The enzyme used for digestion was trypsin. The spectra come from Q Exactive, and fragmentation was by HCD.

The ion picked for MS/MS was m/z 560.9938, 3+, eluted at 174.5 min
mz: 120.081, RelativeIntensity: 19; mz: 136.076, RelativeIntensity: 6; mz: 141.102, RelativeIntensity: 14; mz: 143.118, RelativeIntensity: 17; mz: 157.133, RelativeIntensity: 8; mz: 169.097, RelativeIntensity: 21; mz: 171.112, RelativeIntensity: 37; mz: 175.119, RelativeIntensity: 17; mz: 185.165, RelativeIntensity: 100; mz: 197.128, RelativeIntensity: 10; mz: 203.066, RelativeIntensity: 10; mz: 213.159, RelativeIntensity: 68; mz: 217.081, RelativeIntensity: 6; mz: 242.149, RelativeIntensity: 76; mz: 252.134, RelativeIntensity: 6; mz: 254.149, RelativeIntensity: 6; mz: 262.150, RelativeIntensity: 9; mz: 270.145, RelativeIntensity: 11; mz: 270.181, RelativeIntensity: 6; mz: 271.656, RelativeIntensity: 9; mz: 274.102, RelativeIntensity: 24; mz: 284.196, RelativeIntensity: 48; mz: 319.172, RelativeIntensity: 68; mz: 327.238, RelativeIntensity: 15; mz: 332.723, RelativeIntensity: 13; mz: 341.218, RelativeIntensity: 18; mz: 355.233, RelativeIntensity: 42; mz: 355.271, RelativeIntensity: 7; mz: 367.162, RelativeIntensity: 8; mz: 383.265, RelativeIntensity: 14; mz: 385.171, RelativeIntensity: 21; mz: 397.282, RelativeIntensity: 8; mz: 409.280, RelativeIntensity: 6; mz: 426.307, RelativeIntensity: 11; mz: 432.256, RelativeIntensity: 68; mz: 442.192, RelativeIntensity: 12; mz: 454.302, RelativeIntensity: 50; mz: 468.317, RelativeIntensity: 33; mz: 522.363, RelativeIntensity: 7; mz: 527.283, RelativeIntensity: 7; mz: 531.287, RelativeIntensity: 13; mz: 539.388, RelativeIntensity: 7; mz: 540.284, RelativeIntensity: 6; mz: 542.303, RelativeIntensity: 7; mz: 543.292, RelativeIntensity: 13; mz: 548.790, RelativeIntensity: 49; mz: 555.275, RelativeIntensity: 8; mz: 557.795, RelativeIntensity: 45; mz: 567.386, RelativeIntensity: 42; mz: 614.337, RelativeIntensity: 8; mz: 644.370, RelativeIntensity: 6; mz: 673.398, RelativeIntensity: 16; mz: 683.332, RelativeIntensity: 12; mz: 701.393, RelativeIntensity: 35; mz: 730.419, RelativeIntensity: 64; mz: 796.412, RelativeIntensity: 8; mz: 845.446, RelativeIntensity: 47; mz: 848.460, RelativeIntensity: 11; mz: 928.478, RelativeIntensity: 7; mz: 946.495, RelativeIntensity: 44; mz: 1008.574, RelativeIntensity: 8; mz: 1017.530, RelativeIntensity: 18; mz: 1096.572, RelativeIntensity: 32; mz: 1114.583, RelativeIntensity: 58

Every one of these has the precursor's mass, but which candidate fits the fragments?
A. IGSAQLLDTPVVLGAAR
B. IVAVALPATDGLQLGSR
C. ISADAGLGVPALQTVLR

B, sequence IVAVALPATDGLQLGSR.

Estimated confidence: 99%
Matched peaks: 141.102 [internal PA-CO], 143.118 [internal VA-CO], 169.097 [internal PA], 171.112 [internal VA], 175.119 [y1], 185.165 [a2], 213.159 [b2], 217.081 [internal TD], 242.149 [internal LQ], 252.134 [internal PAT-H2O], 262.150 [y2], 270.145 [internal PAT], 270.181 [internal VAV], 271.656 [y5-H2O^2], 274.102 [internal TDG], 284.196 [b3], 319.172 [y3], 341.218 [internal VAVA], 355.233 [internal LQL], 355.271 [a4], 383.265 [b4], 385.171 [internal PATD], 426.307 [a5], 432.256 [y4], 442.192 [internal PATDG], 454.302 [b5], 539.388 [a6], 542.303 [y5-H2O], 543.292 [y5-NH3], 548.790 [y11-H2O^2], 555.275 [internal PATDGL], 557.795 [y11^2], 567.386 [b6], 614.337 [y12^2], 673.398 [y6], 730.419 [y7], 845.446 [y8], 928.478 [y9-H2O], 946.495 [y9], 1008.574 [b11], 1017.530 [y10], 1096.572 [y11-H2O], 1114.583 [y11]